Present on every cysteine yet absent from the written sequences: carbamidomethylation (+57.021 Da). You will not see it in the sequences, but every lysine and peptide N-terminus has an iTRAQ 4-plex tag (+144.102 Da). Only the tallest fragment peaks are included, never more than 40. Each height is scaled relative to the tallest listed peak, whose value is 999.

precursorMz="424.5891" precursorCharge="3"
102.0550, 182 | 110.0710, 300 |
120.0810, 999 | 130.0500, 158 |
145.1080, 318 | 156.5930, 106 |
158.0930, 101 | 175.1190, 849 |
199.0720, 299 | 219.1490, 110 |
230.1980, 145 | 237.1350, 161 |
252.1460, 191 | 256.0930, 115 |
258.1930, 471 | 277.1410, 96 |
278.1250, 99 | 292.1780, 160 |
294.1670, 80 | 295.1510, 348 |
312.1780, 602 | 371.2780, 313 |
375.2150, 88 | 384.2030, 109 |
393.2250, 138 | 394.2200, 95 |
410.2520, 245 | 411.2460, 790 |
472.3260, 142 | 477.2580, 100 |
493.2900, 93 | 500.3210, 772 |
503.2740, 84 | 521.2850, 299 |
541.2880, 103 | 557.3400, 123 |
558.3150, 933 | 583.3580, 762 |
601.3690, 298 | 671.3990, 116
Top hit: LLETLFVHR
Estimated probability: 0.99
Modified residues: only the fixed ones | Molecular formula: C57[13C]3H98N15[15N]O14 | Error: -5.1 ppm | Matched intensity: 79% | Cleavages seen: 8 of 8 | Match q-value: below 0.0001 | Observed mass: 1270.745 Da
Annotated peaks: imm. E at 102.0550; imm. H at 110.0710; imm. F at 120.0810; cleaved tag at 145.1080; y2²⁺ at 156.5930; y1-NH3 at 158.0930; y1 at 175.1190; a1 at 230.1980; VH internal at 237.1350; b1 at 258.1930; y2-H2O at 294.1670; y2-NH3 at 295.1510; y2 at 312.1780; b2 at 371.2780; FVH internal at 384.2030; y3-NH3 at 394.2200; y3 at 411.2460; a3 at 472.3260; b3 at 500.3210; y4-NH3 at 541.2880; y4 at 558.3150; b4-H2O at 583.3580; b4 at 601.3690; y5 at 671.3990

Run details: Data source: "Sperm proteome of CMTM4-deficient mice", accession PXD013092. Organism(s): Mus musculus. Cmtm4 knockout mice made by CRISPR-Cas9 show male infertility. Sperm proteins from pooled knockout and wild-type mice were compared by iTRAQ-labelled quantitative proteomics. Sample details: material: sperm; itraq mix: Cmtm4 knockout and wild type. Peptides were generated by digestion with trypsin. Mass spectrometer: Q Exactive.